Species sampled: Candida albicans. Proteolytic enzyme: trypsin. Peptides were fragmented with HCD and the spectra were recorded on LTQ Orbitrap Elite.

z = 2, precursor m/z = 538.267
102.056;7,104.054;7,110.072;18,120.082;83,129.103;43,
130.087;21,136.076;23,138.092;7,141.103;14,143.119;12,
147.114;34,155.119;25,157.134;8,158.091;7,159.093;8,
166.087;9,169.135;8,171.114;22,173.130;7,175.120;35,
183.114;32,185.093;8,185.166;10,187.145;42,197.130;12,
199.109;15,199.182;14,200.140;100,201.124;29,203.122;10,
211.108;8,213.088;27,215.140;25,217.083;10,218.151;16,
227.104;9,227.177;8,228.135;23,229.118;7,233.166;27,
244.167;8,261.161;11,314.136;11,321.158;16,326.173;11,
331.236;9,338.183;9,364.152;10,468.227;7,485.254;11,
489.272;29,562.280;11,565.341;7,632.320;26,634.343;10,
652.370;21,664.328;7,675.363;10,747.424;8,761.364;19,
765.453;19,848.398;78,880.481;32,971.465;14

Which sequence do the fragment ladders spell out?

Taking the precursor at m/z 538.267 with its charge of 2+, we get a neutral mass of 1074.519 Da.

y series, read from the C-terminus, starting from water plus a proton (19.018):
y1 175.120: +156.102 = R
y2 338.183: +163.063 = Y
y3 485.254: +147.071 = F
y4 632.320: +147.066 = F
y5 761.364: +129.044 = E
y6 848.398: +87.034 = S
What is left from the last y ion to MH+: 227.13 = possibly A + R, or L/I + N, or Q + V

From these steps alone: [gap 227.13]SEFFYR.

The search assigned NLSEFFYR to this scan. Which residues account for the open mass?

- NL: calculated 227.127, observed 227.13
Whole peptide: calculated 1074.513 Da, measured 1074.519.

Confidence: 99%
Labelled peaks: 175.12 y1, 338.18 y2, 485.25 y3, 632.32 y4, 761.36 y5, 848.40 y6, 228.14 b2, 158.09 y1-NH3, 321.16 y2-NH3, 468.23 y3-NH3, 211.11 b2-NH3, 200.14 a2, 364.15 SEF internal, 102.06 imm(E), 120.08 imm(F), 136.08 imm(Y)